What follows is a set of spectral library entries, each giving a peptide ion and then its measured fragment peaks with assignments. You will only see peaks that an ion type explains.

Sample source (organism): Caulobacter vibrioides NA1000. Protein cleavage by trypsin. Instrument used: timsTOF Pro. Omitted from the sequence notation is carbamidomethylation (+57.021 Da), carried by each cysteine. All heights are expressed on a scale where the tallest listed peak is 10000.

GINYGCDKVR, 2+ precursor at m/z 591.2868
```
1011.468;8428 "y8"
994.430;2347 "y8-NH3"
897.415;4272 "y7"
734.356;10000 "y6"
677.336;2500 "y5"
582.785;1774 "prec-NH3²⁺"
506.236;5488 "y8²⁺"
367.683;1098 "y6²⁺"
285.157;2433 "b3"
274.186;895 "y2"
```
Conf.: 0.99

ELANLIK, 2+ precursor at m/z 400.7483
```
671.447;7129 "y6"
558.360;10000 "y5"
541.334;4924 "y5-NH3"
487.325;518 "y4"
428.218;972 "b4"
412.257;2333 "internal-LANL"
373.281;1533 "y3"
299.170;9653 "internal-LAN"
296.160;2117 "b3-H2O"
260.195;734 "y2"
243.131;929 "b2"
215.138;2571 "a2"
```
Conf.: 0.98

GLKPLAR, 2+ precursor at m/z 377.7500
```
584.388;2017 "y5"
456.292;10000 "y4"
439.264;1042 "y4-NH3"
438.283;158 "y4-H2O"
359.238;938 "y3"
342.212;293 "y3-NH3"
282.180;283 "b3-NH3"
246.166;130 "b5-H2O²⁺"
246.158;112 "y2"
229.129;301 "y2-NH3"
```
Conf.: 0.99